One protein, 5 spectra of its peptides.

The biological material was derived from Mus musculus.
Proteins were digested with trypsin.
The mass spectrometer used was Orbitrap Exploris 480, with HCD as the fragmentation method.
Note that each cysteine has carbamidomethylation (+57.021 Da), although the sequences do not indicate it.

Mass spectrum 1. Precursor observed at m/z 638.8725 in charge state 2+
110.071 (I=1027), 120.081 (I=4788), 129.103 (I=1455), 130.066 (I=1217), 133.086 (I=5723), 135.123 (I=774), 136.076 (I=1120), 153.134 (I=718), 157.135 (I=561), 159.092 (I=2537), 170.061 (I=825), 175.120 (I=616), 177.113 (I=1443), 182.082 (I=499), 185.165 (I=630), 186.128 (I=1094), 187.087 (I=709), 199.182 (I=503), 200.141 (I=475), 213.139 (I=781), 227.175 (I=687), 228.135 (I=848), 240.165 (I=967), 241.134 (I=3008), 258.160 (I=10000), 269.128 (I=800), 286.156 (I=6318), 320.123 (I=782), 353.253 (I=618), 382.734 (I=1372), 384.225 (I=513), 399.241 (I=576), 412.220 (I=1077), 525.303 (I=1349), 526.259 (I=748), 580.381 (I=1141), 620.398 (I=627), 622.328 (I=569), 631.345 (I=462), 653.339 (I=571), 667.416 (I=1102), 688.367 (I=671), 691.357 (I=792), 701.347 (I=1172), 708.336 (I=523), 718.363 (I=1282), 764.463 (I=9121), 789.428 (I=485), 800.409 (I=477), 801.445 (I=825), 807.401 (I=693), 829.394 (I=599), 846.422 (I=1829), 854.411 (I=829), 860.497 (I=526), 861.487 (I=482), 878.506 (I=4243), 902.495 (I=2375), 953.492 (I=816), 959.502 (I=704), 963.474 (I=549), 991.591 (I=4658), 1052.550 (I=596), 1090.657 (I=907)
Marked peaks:
153.13: y_1 +K[+6.0201]
240.17: y_2 +S
353.25: y_3 +I
580.38: y_6 +GGL
667.42: y_7 +S
764.46: y_8 +P
382.73: y_8^2
878.51: y_9 +N
991.59: y_10 +I
1090.66: y_11 +V
286.16: b_2 +WV
399.24: b_3 +I
135.12: y_1-H2O
860.50: y_9-H2O
861.49: y_9-NH3
258.16: a_2
199.18: int LI-CO
200.14: int IN-CO
227.18: int LI
228.14: int IN
412.22: int INPS
525.30: int PSGGLI
159.09: imm. W
Putative peptide: WVINPSGGLISK[+6.0201] - 99%

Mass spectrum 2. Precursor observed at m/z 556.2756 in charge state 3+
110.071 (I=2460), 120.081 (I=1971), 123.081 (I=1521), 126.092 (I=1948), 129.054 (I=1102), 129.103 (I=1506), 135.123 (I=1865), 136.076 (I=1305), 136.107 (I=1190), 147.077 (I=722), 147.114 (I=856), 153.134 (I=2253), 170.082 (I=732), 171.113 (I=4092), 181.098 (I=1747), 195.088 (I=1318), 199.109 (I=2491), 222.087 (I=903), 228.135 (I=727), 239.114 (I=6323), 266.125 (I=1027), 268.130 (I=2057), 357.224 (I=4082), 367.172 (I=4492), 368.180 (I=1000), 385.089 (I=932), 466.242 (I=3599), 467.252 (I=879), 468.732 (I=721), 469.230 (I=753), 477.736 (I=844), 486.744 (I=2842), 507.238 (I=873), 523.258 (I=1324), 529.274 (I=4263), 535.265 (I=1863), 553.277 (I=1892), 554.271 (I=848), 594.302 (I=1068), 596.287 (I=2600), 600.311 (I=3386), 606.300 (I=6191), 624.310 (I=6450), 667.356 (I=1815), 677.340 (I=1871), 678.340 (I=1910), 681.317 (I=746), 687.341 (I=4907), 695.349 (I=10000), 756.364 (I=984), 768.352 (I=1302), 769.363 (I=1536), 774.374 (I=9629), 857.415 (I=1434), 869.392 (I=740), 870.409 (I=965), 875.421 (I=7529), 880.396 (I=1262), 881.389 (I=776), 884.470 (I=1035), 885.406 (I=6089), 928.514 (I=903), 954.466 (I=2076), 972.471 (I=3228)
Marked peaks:
153.13: y_1 +K[+6.0201]
357.22: y_3 +GF
529.27: y_5 +GD
600.31: y_6 +A
687.34: y_7 +S
774.37: y_8 +S
875.42: y_9 +T
972.47: y_10 +P
486.74: y_10^2
239.11: b_2 +TH
367.17: b_3 +Q
466.24: b_4 +V
553.28: b_5 +S
624.31: b_6 +A
695.35: b_7 +A
135.12: y_1-H2O
136.11: y_1-NH3
756.36: y_8-H2O
857.42: y_9-H2O
954.47: y_10-H2O
477.74: y_10-H2O^2
535.27: b_5-H2O
606.30: b_6-H2O
677.34: b_7-H2O
667.36: a_7
171.11: int PT-CO
181.10: int PT-H2O
199.11: int PT
228.14: int QV
266.13: int HQ
110.07: imm. H
120.08: imm. F
Putative peptide: THQVSAAPTSSAGDGFK[+6.0201] - 99%

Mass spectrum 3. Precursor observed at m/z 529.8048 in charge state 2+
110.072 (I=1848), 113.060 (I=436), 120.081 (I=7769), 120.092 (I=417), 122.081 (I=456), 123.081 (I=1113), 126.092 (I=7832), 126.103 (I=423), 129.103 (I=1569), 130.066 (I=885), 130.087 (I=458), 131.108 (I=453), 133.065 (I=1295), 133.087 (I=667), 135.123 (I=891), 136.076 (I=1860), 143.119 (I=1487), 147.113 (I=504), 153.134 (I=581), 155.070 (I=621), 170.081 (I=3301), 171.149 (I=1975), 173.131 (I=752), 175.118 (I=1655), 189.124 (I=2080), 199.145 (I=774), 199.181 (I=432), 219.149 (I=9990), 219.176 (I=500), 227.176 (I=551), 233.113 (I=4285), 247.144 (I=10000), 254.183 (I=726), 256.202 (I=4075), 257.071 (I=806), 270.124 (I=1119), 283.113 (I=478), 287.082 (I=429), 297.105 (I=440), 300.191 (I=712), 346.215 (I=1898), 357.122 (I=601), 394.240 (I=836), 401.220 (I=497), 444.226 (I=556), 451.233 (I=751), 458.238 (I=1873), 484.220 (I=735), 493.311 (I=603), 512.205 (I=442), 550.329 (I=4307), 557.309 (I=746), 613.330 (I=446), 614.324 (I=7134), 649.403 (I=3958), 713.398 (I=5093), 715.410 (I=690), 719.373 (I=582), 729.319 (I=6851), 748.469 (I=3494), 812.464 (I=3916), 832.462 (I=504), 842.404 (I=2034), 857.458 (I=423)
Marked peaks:
153.13: y_1 +K[+6.0201]
254.18: y_2 +T
401.22: y_3 +M[+15.9949]
458.24: y_4 +G
557.31: y_5 +V
614.32: y_6 +G
713.40: y_7 +V
812.46: y_8 +V
247.14: b_2 +VF
346.22: b_3 +V
135.12: y_1-H2O
394.24: y_4-CH4SO
493.31: y_5-CH4SO
550.33: y_6-CH4SO
649.40: y_7-CH4SO
748.47: y_8-CH4SO
219.15: a_2
120.08: imm. F
Putative peptide: VFVVGVGM[+15.9949]TK[+6.0201] - 99%

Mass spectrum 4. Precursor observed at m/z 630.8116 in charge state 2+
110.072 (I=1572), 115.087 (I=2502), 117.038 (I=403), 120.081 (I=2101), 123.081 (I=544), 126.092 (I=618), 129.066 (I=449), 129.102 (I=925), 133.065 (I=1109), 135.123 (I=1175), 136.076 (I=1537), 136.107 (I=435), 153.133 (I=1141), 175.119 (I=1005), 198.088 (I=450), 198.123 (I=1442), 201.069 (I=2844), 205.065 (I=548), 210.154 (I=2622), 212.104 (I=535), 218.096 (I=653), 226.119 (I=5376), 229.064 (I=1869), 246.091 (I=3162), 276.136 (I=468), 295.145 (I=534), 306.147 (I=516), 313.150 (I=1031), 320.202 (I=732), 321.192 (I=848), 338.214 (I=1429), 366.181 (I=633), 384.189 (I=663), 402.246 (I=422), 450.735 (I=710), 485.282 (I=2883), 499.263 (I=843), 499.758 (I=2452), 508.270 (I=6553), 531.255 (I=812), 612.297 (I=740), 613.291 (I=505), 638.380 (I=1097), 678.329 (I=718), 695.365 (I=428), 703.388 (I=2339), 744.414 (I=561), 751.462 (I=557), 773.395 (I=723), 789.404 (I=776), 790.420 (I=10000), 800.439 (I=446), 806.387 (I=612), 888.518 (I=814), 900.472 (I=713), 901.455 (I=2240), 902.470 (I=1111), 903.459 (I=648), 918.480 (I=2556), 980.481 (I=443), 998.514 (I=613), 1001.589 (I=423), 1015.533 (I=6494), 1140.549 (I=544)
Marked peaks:
153.13: y_1 +K[+6.0201]
210.15: y_2 +G
338.21: y_3 +Q
485.28: y_4 +F
703.39: y_6 +AF
790.42: y_7 +S
918.48: y_8 +Q
1015.53: y_9 +P
508.27: y_9^2
246.09: b_2 +MN
135.12: y_1-H2O
136.11: y_1-NH3
320.20: y_3-H2O
773.40: y_7-NH3
900.47: y_8-H2O
901.46: y_8-NH3
450.74: y_8-H2O^2
998.51: y_9-NH3
499.26: y_9-H2O^2
499.76: y_9-NH3^2
229.06: b_2-NH3
218.10: a_2
198.12: int PQ-CO
212.10: int NP
226.12: int PQ
276.14: int FQ
295.15: int FF
306.15: int SAF
313.15: int PQS
366.18: int AFF
384.19: int PQSA
531.26: int PQSAF
678.33: int PQSAFF
120.08: imm. F
Putative peptide: MNPQSAFFQGK[+6.0201] - 99%

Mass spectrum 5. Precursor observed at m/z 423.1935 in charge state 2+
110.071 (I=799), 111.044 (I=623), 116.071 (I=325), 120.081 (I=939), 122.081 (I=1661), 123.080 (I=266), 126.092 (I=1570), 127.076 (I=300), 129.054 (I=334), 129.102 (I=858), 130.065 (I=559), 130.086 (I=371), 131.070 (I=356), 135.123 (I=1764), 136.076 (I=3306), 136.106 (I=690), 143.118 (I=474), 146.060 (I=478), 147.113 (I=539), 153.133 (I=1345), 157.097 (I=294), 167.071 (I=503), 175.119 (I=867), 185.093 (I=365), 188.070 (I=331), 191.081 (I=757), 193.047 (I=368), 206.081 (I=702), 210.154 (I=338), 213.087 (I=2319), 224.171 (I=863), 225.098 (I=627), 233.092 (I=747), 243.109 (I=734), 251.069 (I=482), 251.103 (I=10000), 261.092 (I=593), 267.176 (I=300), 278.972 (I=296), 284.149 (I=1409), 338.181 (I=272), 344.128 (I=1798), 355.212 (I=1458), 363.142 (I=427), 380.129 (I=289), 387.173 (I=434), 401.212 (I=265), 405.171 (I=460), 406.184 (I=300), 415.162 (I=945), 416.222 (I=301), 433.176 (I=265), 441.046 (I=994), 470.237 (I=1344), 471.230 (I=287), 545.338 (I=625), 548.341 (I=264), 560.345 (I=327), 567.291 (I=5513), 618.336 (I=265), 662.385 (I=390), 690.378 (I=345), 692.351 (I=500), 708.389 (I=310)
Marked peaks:
153.13: y_1 +K[+6.0201]
224.17: y_2 +A
355.21: y_3 +M
470.24: y_4 +D
567.29: y_5 +P
284.15: y_5^2
135.12: y_1-H2O
136.11: y_1-NH3
338.18: y_3-NH3
251.10: a_2
185.09: int PD-CO
213.09: int PD
344.13: int PDM
415.16: int PDMA
136.08: imm. Y
Putative peptide: DYPDMAK[+6.0201] - 99%

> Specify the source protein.
Sterol carrier protein 2 (Scp2, P32020).

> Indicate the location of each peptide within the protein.
VFVVGVGMTK (14-23), DYPDMAK (34-40), WVINPSGGLISK (342-353), THQVSAAPTSSAGDGFK (416-432), MNPQSAFFQGK (512-522).

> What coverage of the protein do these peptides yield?
Sequence coverage: 57/547 residues, 10%.